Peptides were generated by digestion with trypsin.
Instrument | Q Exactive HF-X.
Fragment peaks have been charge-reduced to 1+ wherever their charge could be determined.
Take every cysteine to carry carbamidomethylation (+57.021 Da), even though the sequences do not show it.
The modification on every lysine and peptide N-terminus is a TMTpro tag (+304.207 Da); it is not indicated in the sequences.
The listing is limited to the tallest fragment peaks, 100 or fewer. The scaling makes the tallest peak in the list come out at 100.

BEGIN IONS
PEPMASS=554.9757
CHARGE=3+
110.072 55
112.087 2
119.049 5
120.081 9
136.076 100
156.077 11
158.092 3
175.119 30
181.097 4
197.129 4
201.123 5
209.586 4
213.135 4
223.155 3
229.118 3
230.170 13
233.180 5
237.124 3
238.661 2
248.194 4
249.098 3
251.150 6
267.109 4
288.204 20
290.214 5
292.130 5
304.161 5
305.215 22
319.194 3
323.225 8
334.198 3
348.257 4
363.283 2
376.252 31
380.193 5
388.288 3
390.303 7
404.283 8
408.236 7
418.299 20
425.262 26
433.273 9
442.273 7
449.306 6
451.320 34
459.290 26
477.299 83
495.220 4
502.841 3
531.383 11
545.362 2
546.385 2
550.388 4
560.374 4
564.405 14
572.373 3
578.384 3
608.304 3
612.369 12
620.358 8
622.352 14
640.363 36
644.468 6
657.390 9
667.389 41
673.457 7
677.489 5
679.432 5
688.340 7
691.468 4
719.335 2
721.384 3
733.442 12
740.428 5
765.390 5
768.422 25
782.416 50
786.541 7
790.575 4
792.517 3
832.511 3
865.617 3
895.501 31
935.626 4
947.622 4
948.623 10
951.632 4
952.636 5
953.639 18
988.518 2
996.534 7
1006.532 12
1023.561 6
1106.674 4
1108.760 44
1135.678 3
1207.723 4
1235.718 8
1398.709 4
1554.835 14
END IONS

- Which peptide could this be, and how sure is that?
  ATYQLDLEHLR (confident)

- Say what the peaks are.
  immonium H 110.072
immonium R-NH3 112.087
immonium Y 136.076
y1-NH3 158.092
y1 175.119
int(LD-CO) 201.123
y3++ 213.135
int(HL-CO) 223.155
int(LD) 229.118
int(EH-H2O) 249.098
int(HL) 251.150
int(EH) 267.109
y2 288.204
int(YQ) 292.130
cleaved tag 305.215
y5++ 334.198
a1 348.257
b1 376.252
int(LEH) 380.193
y3-NH3 408.236
y3 425.262
a2 449.306
b2-H2O 459.290
b2 477.299
int(DLEH) 495.220
a3 612.369
b3-H2O 622.352
b3 640.363
y5 667.389
a4 740.428
y6-NH3 765.390
b4 768.422
y6 782.416
y7 895.501
b6 996.534
y8-NH3 1006.532
y8 1023.561

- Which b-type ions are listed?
  b1, b2, b3, b4 and b6.

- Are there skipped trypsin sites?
  No missed cleavages.

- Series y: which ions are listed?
  y1, y2, y3, y5, y6, y7 and y8.